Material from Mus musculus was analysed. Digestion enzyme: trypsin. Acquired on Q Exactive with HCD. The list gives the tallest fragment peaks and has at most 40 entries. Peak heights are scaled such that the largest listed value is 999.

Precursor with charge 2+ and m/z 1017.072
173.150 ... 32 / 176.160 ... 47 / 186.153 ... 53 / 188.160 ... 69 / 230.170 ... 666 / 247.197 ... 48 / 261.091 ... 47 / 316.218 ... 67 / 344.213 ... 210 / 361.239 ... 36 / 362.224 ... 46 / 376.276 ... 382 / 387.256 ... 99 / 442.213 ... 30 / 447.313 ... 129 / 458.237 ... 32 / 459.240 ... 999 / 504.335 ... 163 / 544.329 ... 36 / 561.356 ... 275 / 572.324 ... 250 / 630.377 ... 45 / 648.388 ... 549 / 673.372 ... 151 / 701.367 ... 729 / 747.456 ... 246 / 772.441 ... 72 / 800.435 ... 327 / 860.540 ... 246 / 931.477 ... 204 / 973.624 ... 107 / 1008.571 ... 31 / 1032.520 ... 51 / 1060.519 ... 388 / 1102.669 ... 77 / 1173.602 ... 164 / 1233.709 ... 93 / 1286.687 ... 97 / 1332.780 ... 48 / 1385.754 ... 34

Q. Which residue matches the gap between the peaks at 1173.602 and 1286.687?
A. gap=113.085; residue=leucine or isoleucine (L/I); residue mass=113.084

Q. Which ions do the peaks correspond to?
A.
tag ion: 230.170
int. ME: 261.091
a1: 316.218
b1: 344.213
y1: 376.276
b2-NH3: 442.213
y2: 447.313
b2: 459.240
y3: 504.335
a3: 544.329
y4: 561.356
b3: 572.324
y5-H2O: 630.377
y5: 648.388
a4: 673.372
b4: 701.367
y6: 747.456
a5: 772.441
b5: 800.435
y7: 860.540
b6: 931.477
y8: 973.624
a7: 1032.520
b7: 1060.519
y9: 1102.669
b8: 1173.602
y10: 1233.709
b9: 1286.687
y11: 1332.780
b10: 1385.754

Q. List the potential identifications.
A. {"[TMT6plex]-NDLEVMEILVSGGAK[TMT6plex]": "almost certain"}

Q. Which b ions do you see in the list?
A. b1, b2, b3, b4, b5, b6, b7, b8, b9 and b10.

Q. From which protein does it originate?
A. Ankyrin repeat and SOCS box protein 2 (Asb2, Q8K0L0), residues 249 to 263.